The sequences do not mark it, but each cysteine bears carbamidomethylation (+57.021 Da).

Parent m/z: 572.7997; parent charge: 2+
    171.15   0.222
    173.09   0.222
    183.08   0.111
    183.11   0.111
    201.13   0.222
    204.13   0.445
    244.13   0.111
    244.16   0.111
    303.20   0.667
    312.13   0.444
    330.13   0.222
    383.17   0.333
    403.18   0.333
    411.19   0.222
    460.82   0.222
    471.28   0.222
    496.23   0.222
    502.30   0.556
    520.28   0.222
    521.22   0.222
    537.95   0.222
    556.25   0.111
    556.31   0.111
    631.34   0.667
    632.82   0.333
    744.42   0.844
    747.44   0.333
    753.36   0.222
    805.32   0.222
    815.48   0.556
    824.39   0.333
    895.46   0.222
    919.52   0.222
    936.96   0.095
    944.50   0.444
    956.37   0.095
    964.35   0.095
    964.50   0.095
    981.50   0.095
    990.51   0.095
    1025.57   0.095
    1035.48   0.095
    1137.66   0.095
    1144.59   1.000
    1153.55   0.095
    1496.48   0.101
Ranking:
1) EAEALEQAVGK | probable
Modified residues: none
Molecular formula: C48H81N13O19
Calculated mass: 1143.5772 Da
Error: +6.7 ppm
Measured neutral mass: 1143.585 Da
Interpreted peaks: a2 173.09; b2-H2O 183.08; y2 204.13; y3 303.20; b3 330.13; y5 502.30; y6 631.34; y7 744.42; b8-H2O 824.39; y9 944.50; precursor 1144.59

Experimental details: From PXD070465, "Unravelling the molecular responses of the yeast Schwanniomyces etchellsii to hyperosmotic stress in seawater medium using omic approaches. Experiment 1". Conditions of this sample: organism: Schwanniomyces etchellsii; strain: CECT 11406; material: yeast cells. For digestion, trypsin was used. What were the spectra measured on? TripleTOF 6600+.